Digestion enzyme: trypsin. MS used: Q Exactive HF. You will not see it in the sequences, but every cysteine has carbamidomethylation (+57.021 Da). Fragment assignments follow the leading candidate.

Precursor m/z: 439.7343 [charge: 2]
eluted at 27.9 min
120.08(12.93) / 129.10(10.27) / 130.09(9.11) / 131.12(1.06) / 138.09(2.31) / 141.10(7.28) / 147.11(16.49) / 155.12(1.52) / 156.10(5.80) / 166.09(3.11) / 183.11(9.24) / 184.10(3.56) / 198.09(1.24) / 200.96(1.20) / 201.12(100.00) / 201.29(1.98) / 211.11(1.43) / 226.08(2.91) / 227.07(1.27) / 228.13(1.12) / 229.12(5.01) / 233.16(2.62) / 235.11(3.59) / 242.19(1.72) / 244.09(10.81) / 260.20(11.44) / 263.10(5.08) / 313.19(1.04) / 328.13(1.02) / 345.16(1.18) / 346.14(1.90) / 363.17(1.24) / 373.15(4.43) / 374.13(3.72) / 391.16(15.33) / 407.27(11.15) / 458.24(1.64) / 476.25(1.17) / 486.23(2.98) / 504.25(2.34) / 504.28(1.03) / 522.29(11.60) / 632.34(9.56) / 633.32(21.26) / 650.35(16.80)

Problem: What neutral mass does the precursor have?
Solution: Taking the proton mass 1.00728 off the m/z and then multiplying by 2 gives 877.454 Da.

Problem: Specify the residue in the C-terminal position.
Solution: Lysine, written K.

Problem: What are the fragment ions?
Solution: y1 = 147.11; y2 = 260.20; y3 = 407.27; y4 = 522.29; y5 = 650.35; b2 = 229.12; y1-18 = 129.10; y1-17 = 130.09; y2-18 = 242.19; y4-18 = 504.28; y5-17 = 633.32; b2-18 = 211.11; a2 = 201.12; int. N[Deamidated]F-28 = 235.11; int. QN[Deamidated] = 244.09; int. N[Deamidated]F = 263.10; int. QN[Deamidated]F = 391.16; int. LQN[Deamidated]F = 504.25; imm(F) = 120.08

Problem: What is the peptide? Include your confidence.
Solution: DLQN[Deamidated]FLK
Confidence in the match: 98%

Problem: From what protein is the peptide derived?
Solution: Protein S100-A9 (S100A9, P06702), residues 44 to 50.